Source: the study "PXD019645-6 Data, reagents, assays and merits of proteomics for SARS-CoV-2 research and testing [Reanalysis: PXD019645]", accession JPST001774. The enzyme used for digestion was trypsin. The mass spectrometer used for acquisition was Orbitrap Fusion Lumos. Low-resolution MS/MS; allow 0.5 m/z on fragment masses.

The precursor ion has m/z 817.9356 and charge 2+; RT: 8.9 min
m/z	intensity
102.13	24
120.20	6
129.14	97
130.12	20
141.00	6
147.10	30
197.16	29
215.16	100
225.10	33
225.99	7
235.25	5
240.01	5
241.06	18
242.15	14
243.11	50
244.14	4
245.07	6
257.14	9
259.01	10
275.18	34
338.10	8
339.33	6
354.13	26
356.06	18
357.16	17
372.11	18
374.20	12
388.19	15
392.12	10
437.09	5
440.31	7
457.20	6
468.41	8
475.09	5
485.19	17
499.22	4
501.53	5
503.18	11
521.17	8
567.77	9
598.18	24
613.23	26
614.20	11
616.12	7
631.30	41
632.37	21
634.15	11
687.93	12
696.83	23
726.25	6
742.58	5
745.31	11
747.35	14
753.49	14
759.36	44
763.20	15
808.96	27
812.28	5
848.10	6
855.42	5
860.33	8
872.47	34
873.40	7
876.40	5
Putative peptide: ELEEDFIKNELKK, probability 0.99
Calculated monoisotopic mass: 1633.8563 Da
Precursor mass error: +0.2 ppm
Assigned peaks:
- 147.10: y1
- 275.18: y2
- 388.19: y3
- 631.30: y5
- 759.36: y6
- 872.47: y7
- 567.77: y9(2+)
- 696.83: y11(2+)
- 753.49: y12(2+)
- 243.11: b2
- 372.11: b3
- 616.12: b5
- 763.20: b6
- 876.40: b7
- 257.14: y2-H2O
- 499.22: y4-H2O
- 855.42: y7-NH3
- 225.10: b2-H2O
- 354.13: b3-H2O
- 598.18: b5-H2O
- 102.13: a1
- 215.16: a2
- 745.31: b6-H2O or b12(2+)
- 808.96: p-H2O(2+)
- 632.37: y5 isotope
- 873.40: y7 isotope